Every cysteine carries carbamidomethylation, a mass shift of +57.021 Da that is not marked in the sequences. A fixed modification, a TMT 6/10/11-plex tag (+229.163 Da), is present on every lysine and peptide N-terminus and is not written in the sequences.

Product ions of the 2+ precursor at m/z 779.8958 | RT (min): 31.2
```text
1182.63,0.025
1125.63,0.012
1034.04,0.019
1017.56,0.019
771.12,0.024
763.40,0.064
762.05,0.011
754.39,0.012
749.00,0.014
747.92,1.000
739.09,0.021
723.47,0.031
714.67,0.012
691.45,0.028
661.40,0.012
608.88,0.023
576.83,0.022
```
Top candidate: M(+15.99)GPGAASGGERPNL
Estimated confidence: very likely, 90%
Explained intensity: 5%
Backbone bonds with an ion: 2 of 13
Precursor neutral mass: 1557.777 Da
Peptide ends: one end was not made by the enzyme
Residues whose order the peaks leave open: G2-R11, P12-L14
Annotated peaks: 608.88 [b11^2+] | 771.12 [precursor-18^2+] | 1182.63 [y13]

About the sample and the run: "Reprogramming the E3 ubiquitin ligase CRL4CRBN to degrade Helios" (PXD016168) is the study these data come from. The sample originates from Homo sapiens. Proteins were proteolysed with trypsin. How were the spectra acquired? On Orbitrap Fusion Lumos, using CID. Low-resolution MS/MS; allow 0.5 m/z on fragment masses.